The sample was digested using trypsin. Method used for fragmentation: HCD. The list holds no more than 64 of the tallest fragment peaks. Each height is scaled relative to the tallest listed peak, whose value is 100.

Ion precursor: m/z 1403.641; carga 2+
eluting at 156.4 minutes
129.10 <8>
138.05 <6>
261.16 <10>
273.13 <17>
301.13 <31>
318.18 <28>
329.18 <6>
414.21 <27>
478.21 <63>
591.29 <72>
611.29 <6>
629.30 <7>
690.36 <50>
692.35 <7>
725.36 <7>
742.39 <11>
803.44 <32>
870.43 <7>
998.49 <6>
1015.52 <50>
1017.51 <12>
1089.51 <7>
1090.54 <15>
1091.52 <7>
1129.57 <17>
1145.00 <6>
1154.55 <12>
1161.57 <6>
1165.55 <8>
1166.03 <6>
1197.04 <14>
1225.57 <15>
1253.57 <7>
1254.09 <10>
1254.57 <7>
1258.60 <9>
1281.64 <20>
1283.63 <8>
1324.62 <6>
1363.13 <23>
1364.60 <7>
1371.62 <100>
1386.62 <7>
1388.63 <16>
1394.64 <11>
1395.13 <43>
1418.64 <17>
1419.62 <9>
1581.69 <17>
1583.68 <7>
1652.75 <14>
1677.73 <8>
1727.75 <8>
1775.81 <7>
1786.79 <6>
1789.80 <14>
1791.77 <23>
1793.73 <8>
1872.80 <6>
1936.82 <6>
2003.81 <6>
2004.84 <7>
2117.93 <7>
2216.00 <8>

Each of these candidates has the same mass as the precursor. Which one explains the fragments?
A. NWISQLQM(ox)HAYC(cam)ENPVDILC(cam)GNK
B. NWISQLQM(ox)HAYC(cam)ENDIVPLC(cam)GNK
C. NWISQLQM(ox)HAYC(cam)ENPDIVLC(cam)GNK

Answer: C

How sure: almost certain
Fragment matches: 261.16 y2 | 318.18 y3 | 478.21 y4 | 591.29 y5 | 690.36 y6 | 803.44 y7 | 1015.52 y9 | 1129.57 y10 | 1258.60 y11 | 1418.64 y12 | 1581.69 y13 | 1652.75 y14 | 1789.80 y15 | 1936.82 y16 | 1089.51 y18++ | 1197.04 y20++ | 1253.57 y21++ | 301.13 b2 | 414.21 b3 | 629.30 b5 | 742.39 b6 | 870.43 b7 | 1154.55 b9 | 1225.57 b10 | 1388.63 b11 | 1677.73 b13 | 1791.77 b14 | 2003.81 b16 | 2216.00 b18 | 129.10 y1-H2O | 998.49 y9-NH3 | 1145.00 y19-NH3++ | 611.29 b5-H2O | 725.36 b6-NH3 | 1090.54 b9-CH4SO | 1371.62 b11-NH3 | 1727.75 b14-CH4SO | 273.13 a2 | 1394.64 precursor-H2O++ | 1395.13 precursor-NH3++ | 329.18 internal ISQ